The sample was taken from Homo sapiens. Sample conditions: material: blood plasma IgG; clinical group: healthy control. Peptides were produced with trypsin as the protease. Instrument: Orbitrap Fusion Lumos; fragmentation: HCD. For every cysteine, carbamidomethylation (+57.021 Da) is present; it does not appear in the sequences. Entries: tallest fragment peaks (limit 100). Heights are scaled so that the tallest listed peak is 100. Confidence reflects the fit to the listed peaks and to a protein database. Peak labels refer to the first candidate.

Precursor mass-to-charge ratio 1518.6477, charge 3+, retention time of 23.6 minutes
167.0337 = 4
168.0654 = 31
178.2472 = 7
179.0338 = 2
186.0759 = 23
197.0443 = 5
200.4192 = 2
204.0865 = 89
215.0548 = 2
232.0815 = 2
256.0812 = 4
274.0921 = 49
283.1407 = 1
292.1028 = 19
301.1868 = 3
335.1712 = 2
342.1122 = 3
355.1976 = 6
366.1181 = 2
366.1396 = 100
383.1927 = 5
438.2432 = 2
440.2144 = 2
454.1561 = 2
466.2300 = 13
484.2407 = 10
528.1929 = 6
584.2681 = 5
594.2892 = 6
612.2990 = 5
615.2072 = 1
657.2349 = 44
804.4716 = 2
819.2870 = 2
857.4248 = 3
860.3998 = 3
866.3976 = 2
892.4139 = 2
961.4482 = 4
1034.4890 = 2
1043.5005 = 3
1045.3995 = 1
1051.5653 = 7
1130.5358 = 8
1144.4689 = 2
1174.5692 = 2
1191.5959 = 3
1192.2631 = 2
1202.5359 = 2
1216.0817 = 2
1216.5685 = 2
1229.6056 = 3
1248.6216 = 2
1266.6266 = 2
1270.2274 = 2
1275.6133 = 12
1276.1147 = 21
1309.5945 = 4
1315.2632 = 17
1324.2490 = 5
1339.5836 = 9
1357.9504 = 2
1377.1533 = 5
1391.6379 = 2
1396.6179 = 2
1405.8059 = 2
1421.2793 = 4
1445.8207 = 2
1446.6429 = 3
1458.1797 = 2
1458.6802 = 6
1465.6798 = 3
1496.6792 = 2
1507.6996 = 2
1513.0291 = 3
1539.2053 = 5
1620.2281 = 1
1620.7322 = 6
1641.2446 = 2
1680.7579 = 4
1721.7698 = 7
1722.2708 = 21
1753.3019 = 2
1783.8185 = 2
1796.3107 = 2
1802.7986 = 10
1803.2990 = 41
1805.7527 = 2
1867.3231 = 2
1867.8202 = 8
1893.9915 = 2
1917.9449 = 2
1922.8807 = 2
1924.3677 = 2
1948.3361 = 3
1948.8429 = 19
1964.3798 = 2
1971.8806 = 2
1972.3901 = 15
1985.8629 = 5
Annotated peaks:
- 342.1122: y2+ +CY
- 615.2072: y5+ +DGT
- 1045.3995: y9+
- 1144.4689: y10+ +V
- 804.4716: b8+
- 168.0654: oxonium HexNAc-2H2O
- 186.0759: oxonium HexNAc-H2O
- 204.0865: oxonium HexNAc
- 274.0921: oxonium NeuAc-H2O
- 292.1028: oxonium NeuAc
- 366.1396: oxonium HexHexNAc
- 528.1929: oxonium Hex2HexNAc
- 657.2349: oxonium HexHexNAcNeuAc
- 1275.6133: Y1++
- 1377.1533: Y2++
- 1458.1797: Y3++
- 1539.2053: Y4++
- 1620.2281: Y5++
- 1276.1147: Y1++ isotope
- 1458.6802: Y3++ isotope
- 1620.7322: Y5++ isotope
Sequence: LAGKPTHVN[Glycan:HexNAc4Hex5NeuAc2]VSVVMAEVDGTCY picked at isotope +2 [highly likely, 90%]
Modifications: an N-glycan of composition HexNAc4Hex5NeuAc2 on N9
Elemental formula: C185H299N33O94S2
Theoretical neutral mass: 4550.9072 Da
Explained intensity: 54%
From protein: Isoform 1 of Immunoglobulin heavy constant alpha 1 (IGHA1, P01876-1)
Precursor neutral mass: 4552.921 Da (M+2 peak)